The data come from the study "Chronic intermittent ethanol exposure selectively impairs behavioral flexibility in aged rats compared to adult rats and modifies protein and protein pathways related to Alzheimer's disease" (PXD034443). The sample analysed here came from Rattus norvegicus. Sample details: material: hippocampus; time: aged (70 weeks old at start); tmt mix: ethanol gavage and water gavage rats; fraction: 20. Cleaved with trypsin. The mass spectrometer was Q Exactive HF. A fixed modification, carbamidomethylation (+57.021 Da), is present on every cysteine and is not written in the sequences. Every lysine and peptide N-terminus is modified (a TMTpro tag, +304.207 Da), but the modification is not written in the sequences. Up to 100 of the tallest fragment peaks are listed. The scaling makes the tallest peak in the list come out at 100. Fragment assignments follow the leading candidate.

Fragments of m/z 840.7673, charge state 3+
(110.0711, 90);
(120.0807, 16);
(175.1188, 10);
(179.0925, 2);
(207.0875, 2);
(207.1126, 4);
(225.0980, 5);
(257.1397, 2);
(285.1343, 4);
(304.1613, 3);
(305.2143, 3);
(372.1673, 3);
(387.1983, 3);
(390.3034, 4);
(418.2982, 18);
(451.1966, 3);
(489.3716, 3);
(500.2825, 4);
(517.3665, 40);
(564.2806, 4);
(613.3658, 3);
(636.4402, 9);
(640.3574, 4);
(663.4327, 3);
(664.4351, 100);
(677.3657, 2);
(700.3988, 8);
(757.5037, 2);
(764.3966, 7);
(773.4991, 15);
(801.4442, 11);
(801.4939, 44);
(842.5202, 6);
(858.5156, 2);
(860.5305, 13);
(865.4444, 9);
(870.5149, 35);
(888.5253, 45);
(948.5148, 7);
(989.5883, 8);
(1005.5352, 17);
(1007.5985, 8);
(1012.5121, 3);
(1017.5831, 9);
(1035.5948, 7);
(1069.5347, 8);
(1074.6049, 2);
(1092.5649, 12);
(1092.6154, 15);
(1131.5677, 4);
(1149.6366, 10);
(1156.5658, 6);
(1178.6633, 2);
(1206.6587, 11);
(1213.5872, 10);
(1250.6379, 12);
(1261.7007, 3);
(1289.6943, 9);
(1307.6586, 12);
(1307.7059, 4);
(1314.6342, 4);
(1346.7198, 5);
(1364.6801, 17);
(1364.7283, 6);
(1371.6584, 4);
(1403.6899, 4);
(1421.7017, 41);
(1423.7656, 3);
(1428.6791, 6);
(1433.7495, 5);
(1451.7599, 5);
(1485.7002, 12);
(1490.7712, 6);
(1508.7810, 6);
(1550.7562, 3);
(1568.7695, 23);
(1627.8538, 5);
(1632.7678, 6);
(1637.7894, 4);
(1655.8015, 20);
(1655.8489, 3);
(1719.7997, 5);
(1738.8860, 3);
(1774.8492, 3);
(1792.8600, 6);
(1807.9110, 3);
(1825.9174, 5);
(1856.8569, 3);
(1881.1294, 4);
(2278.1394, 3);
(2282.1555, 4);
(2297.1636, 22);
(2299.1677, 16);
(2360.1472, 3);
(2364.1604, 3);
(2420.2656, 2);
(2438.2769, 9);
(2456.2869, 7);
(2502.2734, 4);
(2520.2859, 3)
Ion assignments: 175.1188 y1, 304.1613 y2, 451.1966 y3, 564.2806 y4, 677.3657 y5, 764.3966 y6, 865.4444 y7, 1012.5121 y8, 1069.5347 y9, 1156.5658 y10, 1213.5872 y11, 1314.6342 y12, 1371.6584 y13, 1428.6791 y14, 1485.7002 y15, 1632.7678 y16, 1719.7997 y17, 1856.8569 y18, 418.2982 b1, 517.3665 b2, 664.4351 b3, 801.4939 b4, 888.5253 b5, 1035.5948 b6, 1092.6154 b7, 1149.6366 b8, 1206.6587 b9, 1307.7059 b10, 1364.7283 b11, 1451.7599 b12, 1508.7810 b13, 1655.8489 b14, 387.1983 y3-CH4SO, 500.2825 y4-CH4SO, 613.3658 y5-CH4SO, 700.3988 y6-CH4SO, 801.4442 y7-CH4SO, 948.5148 y8-CH4SO, 1005.5352 y9-CH4SO, 1092.5649 y10-CH4SO, 1250.6379 y12-CH4SO, 1307.6586 y13-CH4SO, 1364.6801 y14-CH4SO, 1421.7017 y15-CH4SO, 1568.7695 y16-CH4SO, 1655.8015 y17-CH4SO, 1792.8600 y18-CH4SO, 870.5149 b5-H2O, 1017.5831 b6-H2O, 1074.6049 b7-H2O, 1289.6943 b10-H2O, 1346.7198 b11-H2O, 1433.7495 b12-H2O, 1490.7712 b13-H2O, 1738.8860 b15-H2O, 1825.9174 b16-H2O, 390.3034 a1, 489.3716 a2, 636.4402 a3, 773.4991 a4, 860.5305 a5, 1007.5985 a6, 1178.6633 a9, 1423.7656 a12, 1627.8538 a14, 2520.2859 precursor, 207.0875 int(HS-H2O), 225.0980 int(HS), 257.1397 int(FH-CO), 285.1343 int(FH), 372.1673 int(FHS), 110.0711 Imm-H, 120.0807 Imm-F, 305.2143 intact tag
Proposed sequence: LVFHSFGGGTGSGFTSLLM(+15.99)ER
Confidence in the match: 99%
Mods: oxidation on M19 | Chemical formula: C107[13C]7H175N27[15N]2O33S | Mass error: -0.1 ppm | Explained intensity: 87% | Bond coverage: 20 of 20 | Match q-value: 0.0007 | Observed mass: 2519.280 Da | Peptide ends: one end was not made by the enzyme